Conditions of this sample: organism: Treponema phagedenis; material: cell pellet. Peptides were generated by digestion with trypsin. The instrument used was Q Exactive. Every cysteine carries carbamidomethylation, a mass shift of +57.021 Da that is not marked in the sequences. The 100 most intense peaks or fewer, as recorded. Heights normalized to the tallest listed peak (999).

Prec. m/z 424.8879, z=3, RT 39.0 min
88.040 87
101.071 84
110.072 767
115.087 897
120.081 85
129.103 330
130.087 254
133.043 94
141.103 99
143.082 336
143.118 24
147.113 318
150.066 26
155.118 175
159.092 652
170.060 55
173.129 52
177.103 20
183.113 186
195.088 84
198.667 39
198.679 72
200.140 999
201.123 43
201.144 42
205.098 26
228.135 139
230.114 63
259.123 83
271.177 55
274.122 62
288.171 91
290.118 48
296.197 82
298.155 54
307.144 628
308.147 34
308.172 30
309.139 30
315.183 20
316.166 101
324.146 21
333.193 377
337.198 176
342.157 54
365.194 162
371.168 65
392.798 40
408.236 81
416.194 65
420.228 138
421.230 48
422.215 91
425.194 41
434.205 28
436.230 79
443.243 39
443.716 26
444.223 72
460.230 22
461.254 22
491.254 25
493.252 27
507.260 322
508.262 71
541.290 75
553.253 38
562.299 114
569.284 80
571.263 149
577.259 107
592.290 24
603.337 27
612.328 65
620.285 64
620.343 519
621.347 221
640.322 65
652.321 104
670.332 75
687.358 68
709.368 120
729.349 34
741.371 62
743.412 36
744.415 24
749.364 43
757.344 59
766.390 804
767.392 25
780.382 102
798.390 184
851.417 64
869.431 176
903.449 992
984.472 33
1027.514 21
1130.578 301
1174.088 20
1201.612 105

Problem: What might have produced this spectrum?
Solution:
1. AAGGLHGFTQWK, probability 99%

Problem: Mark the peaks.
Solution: 147.11 y1 +K, 333.19 y2 +W, 461.25 y3 +Q, 562.30 y4 +T, 709.37 y5 +F, 766.39 y6 +G, 903.45 y7 +H, 1130.58 y10 +GGL, 1201.61 y11 +A, 143.08 b2 +AA, 129.10 y1-H2O, 130.09 y1-NH3, 315.18 y2-H2O, 316.17 y2-NH3, 443.24 y3-H2O, 444.22 y3-NH3, 749.36 y6-NH3, 443.72 y7-NH3^2, 115.09 a2, 177.10 int GF-CO, 195.09 int HG, 205.10 int GF, 228.14 int GGL, 230.11 int TQ, 308.17 int GLH, 342.16 int HGF, 365.19 int GGLH, 416.19 int TQW, 434.21 int GFTQ, 101.07 Q immonium, 110.07 H immonium, 120.08 F immonium, 159.09 W immonium, 767.39 y6 iso1